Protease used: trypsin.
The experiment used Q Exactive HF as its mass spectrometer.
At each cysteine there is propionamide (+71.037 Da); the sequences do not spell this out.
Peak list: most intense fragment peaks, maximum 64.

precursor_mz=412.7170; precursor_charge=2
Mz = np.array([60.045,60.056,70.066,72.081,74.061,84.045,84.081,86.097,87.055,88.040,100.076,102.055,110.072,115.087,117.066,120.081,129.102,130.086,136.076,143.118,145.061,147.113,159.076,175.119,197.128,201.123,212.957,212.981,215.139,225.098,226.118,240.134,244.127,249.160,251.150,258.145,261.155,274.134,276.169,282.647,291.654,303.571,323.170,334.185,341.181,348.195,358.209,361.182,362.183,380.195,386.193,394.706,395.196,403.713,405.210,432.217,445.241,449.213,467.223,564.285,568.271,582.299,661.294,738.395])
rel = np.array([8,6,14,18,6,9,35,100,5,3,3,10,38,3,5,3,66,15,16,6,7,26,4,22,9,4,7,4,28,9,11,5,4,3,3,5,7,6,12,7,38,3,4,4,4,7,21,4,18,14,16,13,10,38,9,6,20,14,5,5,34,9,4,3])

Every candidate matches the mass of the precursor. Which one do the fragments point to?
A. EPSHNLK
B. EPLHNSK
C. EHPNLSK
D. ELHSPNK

D. Matched b and y ion counts: 2 for A, 2 for B, 2 for C and 11 for D.

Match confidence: firm
What each peak is:
  60.05 immonium S
  70.07 immonium P
  84.05 immonium E-H2O
  84.08 immonium K-NH3
  86.10 immonium L/I
  87.06 immonium N
  102.06 a(1)
  110.07 immonium H
  129.10 y(1)-H2O
  130.09 y(1)-NH3
  147.11 y(1)
  215.14 a(2)
  225.10 internal HS
  244.13 y(2)-NH3
  251.15 internal LH
  261.16 y(2)
  282.65 b(5)(2+)
  291.65 y(5)(2+)
  341.18 y(3)-NH3
  348.20 y(6)(2+)
  358.21 y(3)
  362.18 b(3)-H2O
  380.20 b(3)
  403.71 precursor-H2O(2+)
  445.24 y(4)
  449.21 b(4)-H2O
  467.22 b(4)
  564.29 b(5)
  582.30 y(5)
  661.29 b(6)-NH3